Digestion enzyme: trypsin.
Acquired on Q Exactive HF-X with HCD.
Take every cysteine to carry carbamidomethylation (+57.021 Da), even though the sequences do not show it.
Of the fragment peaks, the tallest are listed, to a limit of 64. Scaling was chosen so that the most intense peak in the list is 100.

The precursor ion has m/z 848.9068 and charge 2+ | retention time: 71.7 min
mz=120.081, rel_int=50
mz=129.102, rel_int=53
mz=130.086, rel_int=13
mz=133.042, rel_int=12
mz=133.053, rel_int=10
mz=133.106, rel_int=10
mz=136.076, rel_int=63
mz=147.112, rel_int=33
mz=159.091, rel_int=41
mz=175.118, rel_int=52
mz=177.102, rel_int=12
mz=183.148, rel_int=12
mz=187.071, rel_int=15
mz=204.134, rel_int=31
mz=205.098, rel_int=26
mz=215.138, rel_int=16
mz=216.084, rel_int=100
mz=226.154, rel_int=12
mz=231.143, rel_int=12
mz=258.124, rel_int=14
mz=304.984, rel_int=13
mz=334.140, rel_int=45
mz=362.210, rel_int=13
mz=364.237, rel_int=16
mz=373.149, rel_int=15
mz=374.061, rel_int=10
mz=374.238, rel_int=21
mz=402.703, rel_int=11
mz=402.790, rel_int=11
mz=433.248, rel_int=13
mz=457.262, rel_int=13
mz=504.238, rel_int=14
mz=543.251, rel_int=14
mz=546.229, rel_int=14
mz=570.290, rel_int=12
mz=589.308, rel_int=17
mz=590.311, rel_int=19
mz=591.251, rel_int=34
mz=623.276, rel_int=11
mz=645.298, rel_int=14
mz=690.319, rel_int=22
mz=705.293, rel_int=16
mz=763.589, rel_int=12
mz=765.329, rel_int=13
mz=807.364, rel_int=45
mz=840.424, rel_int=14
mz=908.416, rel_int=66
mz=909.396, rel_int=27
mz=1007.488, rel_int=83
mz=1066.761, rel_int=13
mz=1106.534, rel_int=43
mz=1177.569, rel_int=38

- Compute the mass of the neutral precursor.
  Evaluating 2 × (m/z − 1.00728) gives 1695.799 Da.

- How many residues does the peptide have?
  Its length is 16 residues.

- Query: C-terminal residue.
  Lysine, i.e. K.

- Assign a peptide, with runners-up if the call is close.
  FGEWAVVTGCTDGIGK (very strong, 99%)

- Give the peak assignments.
  1007.488 y10, 908.416 y9, 129.102 y1-H2O, 120.081 F immonium, 807.364 y8, 334.140 b3, 1106.534 y11, 159.091 W immonium, 1177.569 y12, 591.251 b5, 147.112 y1, 204.134 y2, 205.098 b2, 690.319 b6, 374.238 y4, 590.311 y6, 589.308 y12++, 373.149 int(GEW), 187.071 int(GE), 504.238 y10++, 258.124 int(WA), 130.086 y1-NH3, 133.042 C(cam) immonium, 177.102 a2

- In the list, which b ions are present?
  b2, b3, b5 and b6.

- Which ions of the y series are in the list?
  y1, y2, y4, y6, y8, y9, y10, y11 and y12.